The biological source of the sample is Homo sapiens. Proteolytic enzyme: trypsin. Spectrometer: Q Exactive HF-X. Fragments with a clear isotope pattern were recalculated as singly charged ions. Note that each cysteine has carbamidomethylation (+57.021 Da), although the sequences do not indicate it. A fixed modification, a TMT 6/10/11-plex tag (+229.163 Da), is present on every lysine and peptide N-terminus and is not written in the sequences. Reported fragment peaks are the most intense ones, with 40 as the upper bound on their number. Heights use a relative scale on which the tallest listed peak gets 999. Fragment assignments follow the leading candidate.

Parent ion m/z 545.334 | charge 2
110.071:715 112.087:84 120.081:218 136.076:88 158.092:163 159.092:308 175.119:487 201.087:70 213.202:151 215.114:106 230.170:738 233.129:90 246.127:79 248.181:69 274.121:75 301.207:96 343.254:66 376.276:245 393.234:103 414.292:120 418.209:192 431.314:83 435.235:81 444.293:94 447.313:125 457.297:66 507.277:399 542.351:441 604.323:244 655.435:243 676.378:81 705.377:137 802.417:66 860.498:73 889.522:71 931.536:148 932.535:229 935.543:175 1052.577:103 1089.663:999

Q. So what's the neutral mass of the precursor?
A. Neutral mass: 1088.653 Da; formula: (m/z − 1.00728) × 2.

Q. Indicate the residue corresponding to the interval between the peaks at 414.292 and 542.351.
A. It works out to 128.059, which fits glutamine (Q) (residue mass 128.059).

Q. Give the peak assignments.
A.
y1 175.119
y3 435.235
y5 676.378
b1 301.207
b2 414.292
b3 542.351
b4 655.435
y1-NH3 158.092
y3-NH3 418.209
precursor 1089.663
imm. R-NH3 112.087
imm. Y 136.076
intact tag 230.170

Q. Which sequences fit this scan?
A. ALQLPYR
Certainty: strong
Alternative assignments: none in contention

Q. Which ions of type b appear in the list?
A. b1, b2, b3 and b4.